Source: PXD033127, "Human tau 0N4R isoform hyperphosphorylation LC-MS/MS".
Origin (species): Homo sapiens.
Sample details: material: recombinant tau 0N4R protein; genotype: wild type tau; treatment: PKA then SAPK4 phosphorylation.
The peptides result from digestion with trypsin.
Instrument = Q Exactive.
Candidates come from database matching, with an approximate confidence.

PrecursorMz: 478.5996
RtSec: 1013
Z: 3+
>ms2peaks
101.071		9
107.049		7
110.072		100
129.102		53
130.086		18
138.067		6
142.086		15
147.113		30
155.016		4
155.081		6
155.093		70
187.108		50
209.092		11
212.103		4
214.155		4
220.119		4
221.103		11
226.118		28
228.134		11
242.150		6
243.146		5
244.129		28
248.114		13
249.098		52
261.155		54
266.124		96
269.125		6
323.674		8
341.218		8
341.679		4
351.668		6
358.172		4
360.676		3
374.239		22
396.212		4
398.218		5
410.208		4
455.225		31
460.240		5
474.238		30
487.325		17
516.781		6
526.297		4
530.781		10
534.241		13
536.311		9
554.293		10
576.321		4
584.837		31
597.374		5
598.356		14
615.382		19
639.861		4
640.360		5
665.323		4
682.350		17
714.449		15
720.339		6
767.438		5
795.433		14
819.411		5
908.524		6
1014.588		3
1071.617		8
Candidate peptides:
  HQPGGGK(cm)VQIINK: 75%
  something unlisted: 25%
Peaks accounted for: y1+ +K (147.113), y2+ +N (261.155), y3+ +I (374.239), y4+ +I (487.325), y5+ +Q (615.382), y6+ +V (714.449), y9+ +GGK(cm) (1014.588), y10+ +G (1071.617), y10++ (536.311), y11++ +P (584.837), b2+ +HQ (266.124), b6+ (534.241), b7+ +K(cm) (720.339), b7++ (360.676), b8+ +V (819.411), b8++ (410.208), b9++ +Q (474.238), b10++ +I (530.781), y1-H2O+ (129.102), y1-NH3+ (130.086), y2-H2O+ (243.146), y2-NH3+ (244.129), y5-NH3+ (598.356), y11-NH3++ (576.321), b2-H2O+ (248.114), b2-NH3+ (249.098), b7-H2O++ (351.668), int PG (155.081), int PGG (212.103), int QI-CO (214.155), int QP (226.118), int VQ (228.134), int QI (242.150), int PGGG (269.125), int VQI (341.218), int GGGK(cm) (358.172), int PGGGK(cm) (455.225), int PGGGK(cm)V (554.293), immonium Q (101.071), immonium H (110.072)